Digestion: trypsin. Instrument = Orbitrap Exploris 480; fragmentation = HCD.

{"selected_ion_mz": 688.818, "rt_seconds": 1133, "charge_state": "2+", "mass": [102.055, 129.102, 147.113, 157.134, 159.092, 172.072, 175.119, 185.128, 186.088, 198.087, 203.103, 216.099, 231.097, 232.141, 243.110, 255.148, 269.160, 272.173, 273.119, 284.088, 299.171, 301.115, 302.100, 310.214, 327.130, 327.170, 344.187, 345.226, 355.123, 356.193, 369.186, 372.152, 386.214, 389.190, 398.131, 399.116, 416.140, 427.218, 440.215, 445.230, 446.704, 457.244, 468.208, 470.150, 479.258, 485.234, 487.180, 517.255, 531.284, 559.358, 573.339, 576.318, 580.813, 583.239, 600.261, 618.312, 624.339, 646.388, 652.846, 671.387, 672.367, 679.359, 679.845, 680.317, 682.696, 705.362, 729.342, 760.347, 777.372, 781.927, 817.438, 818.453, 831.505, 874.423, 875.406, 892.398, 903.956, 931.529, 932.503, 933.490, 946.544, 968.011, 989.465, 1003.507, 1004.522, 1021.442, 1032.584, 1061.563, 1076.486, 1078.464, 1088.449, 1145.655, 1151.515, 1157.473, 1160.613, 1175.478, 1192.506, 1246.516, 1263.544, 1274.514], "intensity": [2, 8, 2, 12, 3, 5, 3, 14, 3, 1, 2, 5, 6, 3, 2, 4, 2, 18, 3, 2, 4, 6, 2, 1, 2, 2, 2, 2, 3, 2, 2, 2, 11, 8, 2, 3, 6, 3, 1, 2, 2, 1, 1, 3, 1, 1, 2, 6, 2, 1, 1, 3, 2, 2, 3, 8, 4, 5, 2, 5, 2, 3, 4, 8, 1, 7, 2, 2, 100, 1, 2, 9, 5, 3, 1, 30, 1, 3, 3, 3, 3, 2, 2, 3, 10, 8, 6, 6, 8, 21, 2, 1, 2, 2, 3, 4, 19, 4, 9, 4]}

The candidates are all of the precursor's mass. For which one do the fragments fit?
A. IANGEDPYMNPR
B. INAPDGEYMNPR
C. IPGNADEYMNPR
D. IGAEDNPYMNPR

A, which is IANGEDPYMNPR.

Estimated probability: 99%
Identified fragments: 102.06 -> immonium E, 157.13 -> a2, 172.07 -> internal NG, 175.12 -> y1, 185.13 -> b2, 186.09 -> internal AN, 243.11 -> internal ANG, 255.15 -> y2-NH3, 272.17 -> y2, 284.09 -> internal GED-H2O, 299.17 -> b3, 301.12 -> internal NGE, 302.10 -> internal GED, 356.19 -> b4, 369.19 -> y3-NH3, 372.15 -> internal ANGE, 386.21 -> y3, 389.19 -> y6^2, 416.14 -> internal NGED, 446.70 -> y7^2, 457.24 -> a5, 468.21 -> b5-NH3, 485.23 -> b5, 517.26 -> y4, 583.24 -> b6-NH3, 600.26 -> b6, 680.32 -> y5, 760.35 -> y6-NH3, 777.37 -> y6, 892.40 -> y7, 1021.44 -> y8, 1078.46 -> y9, 1175.48 -> y10-NH3, 1192.51 -> y10, 1246.52 -> y11-NH3, 1263.54 -> y11